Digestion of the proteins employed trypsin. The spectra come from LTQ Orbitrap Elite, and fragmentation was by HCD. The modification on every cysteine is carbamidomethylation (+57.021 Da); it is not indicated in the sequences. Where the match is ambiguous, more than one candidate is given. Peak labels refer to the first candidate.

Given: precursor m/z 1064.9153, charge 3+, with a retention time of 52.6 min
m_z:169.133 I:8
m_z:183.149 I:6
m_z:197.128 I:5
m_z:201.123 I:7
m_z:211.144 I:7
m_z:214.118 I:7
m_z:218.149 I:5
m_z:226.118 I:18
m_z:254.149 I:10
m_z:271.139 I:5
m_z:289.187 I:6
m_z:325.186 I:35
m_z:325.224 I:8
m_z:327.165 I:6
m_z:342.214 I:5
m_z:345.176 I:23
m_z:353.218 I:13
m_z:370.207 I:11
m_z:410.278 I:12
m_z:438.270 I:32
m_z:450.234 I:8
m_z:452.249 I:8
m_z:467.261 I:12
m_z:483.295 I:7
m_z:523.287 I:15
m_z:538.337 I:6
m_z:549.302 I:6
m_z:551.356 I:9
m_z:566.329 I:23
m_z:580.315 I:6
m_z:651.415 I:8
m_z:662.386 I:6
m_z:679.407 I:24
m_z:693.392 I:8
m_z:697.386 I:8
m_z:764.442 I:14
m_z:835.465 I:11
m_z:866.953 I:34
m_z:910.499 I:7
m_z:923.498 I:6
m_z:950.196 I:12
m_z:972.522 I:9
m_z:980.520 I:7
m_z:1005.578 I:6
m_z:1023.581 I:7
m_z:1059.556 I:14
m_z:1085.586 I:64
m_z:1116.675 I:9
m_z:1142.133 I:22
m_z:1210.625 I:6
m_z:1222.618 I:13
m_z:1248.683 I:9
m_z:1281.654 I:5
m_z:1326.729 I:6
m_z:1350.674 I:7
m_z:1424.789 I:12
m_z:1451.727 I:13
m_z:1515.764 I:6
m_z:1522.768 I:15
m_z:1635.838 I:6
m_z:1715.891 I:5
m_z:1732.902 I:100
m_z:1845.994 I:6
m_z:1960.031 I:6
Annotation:
mz,ion
218.149,y2 +AK
289.187,y3 +A
452.249,y4 +Y
523.287,y5 +A
693.392,y7 +GI
835.465,y9 +AA
972.522,y10 +H
1059.556,y11 +S
1222.618,y12 +Y
1350.674,y13 +Q
1451.727,y14 +T
1522.768,y15 +A
1635.838,y16 +I
1732.902,y17 +P
866.953,y17^2
1845.994,y18 +I
923.498,y18^2
1960.031,y19 +N
980.520,y19^2
1085.586,y21^2 +PI
1142.133,y22^2 +L
1248.683,y24^2 +NV
1326.729,y26^2 +GV
1424.789,y28^2 +PV
345.176,b4
697.386,b8
910.499,b10 +NV
1023.581,b11 +L
201.123,y2-NH3
226.118,b3-H2O
327.165,b4-H2O
1005.578,b11-H2O
169.133,internal PV-CO
183.149,internal LP-CO
197.128,internal PV
211.144,internal LP
214.118,internal VN
254.149,internal PVG
271.139,internal GVN
325.186,internal PIN
353.218,internal PVGV
370.207,internal VGVN
438.270,internal LPIN
467.261,internal PVGVN
566.329,internal PVGVNV
Candidates:
1. GSVTPVGVNVLPINIPIATQYSHAAGIAYAAK | secure, 99%
Modified residues: none
Chemical formula: C146H234N38O42
Precursor mass error: -3.2 ppm
Share of listed intensity explained: 80%
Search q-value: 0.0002